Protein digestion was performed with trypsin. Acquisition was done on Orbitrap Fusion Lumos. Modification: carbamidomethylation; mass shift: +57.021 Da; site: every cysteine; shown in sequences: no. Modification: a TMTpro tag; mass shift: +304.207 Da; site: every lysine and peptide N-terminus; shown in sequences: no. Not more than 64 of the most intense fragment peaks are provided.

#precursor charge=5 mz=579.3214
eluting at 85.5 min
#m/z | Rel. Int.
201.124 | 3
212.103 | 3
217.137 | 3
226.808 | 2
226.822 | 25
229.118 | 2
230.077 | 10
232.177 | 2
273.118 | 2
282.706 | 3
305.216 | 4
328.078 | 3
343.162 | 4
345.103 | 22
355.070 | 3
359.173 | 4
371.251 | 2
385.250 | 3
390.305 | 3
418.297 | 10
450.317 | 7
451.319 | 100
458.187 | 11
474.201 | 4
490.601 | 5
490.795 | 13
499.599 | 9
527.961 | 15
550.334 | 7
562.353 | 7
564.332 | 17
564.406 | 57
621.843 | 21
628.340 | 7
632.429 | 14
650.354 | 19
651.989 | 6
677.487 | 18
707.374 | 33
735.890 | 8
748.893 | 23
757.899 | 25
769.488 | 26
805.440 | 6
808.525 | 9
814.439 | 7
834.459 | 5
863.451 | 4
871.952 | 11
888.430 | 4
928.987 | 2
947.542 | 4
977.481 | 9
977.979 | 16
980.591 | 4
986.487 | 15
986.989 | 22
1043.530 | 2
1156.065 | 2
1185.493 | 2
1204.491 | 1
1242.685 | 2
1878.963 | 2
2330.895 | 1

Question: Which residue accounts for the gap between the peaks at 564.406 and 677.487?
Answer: With a residue mass of 113.084, leucine or isoleucine (L/I) matches the gap of 113.081.

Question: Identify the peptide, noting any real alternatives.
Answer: IITHPNFN(deam)GNTLDNDIMLIK
Match confidence: firm, 99%
Other contenders: none

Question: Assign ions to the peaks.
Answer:
- y(1), 451.32
- y(2), 564.41
- y(2)++, 282.71
- y(3), 677.49
- y(4), 808.53
- b(1), 418.30
- b(3), 632.43
- b(4), 769.49
- b(4)++, 385.25
- b(6), 980.59
- b(6)++, 490.80
- b(7)++, 564.33
- b(8), 1242.69
- b(8)++, 621.84
- b(9)++, 650.35
- b(10)++, 707.37
- b(11)++, 757.90
- b(12)++, 814.44
- b(13)++, 871.95
- b(15)++, 986.49
- b(11)-H2O++, 748.89
- b(12)-H2O++, 805.44
- b(15)-H2O++, 977.48
- b(15)-NH3++, 977.98
- a(1), 390.31
- LD-CO internal, 201.12
- PN internal, 212.10
- LD internal, 229.12
- DN internal, 230.08
- GNT internal, 273.12
- LDN internal, 343.16
- DND internal, 345.10
- PNF internal, 359.17
- LDND internal, 458.19
- PNFN(deam) internal, 474.20
- intact tag, 305.22
- b(15)++ 13C, 986.99

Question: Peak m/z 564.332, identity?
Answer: m/z 564.332 represents b(7)++, namely the first 7 residues (IITHPNF), charge 2+.

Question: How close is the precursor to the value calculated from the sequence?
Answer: The theoretical value, m/z 579.3215, yields a relative error of -0.2 ppm.

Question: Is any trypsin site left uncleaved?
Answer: The peptide contains none.